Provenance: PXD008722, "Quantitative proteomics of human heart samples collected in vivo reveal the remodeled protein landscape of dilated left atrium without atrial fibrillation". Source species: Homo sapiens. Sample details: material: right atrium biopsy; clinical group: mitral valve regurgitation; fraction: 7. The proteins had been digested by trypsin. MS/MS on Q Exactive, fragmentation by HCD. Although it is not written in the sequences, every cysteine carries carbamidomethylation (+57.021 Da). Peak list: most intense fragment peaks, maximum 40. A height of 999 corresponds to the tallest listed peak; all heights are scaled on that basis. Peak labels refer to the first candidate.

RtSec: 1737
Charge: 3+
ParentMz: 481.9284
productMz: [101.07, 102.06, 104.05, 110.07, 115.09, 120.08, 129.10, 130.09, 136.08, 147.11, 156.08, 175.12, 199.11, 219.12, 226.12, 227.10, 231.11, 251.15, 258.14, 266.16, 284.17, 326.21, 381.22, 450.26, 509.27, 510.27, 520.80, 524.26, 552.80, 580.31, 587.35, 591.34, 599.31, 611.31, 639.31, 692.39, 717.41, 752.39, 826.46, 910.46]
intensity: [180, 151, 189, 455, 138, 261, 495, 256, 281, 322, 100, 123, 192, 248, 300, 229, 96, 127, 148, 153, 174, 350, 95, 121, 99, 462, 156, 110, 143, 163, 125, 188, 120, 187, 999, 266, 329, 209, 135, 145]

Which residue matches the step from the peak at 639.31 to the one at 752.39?
Between the peaks lies a gap of 113.08, matching leucine or isoleucine (L/I), for which the residue mass is 113.08.

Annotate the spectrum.
* 639.31 = b(5)
* 129.10 = y(1)-H2O
* 510.27 = b(4)
* 110.07 = immonium H
* 147.11 = y(1)
* 692.39 = y(6)
* 130.09 = y(1)-NH3
* 752.39 = b(6)
* 591.34 = y(5)
* 611.31 = a(5)
* 101.07 = immonium Q
* 284.17 = y(2)
* 580.31 = y(10)-NH3++
* 266.16 = y(2)-H2O
* 102.06 = immonium E
* 910.46 = b(8)
* 251.15 = HL internal
* 524.26 = b(9)++
* 381.22 = b(3)

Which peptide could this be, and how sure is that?
(-17.03)-QRLEEITGHLHK
Est. probability: 0.99
Runners-up: n/a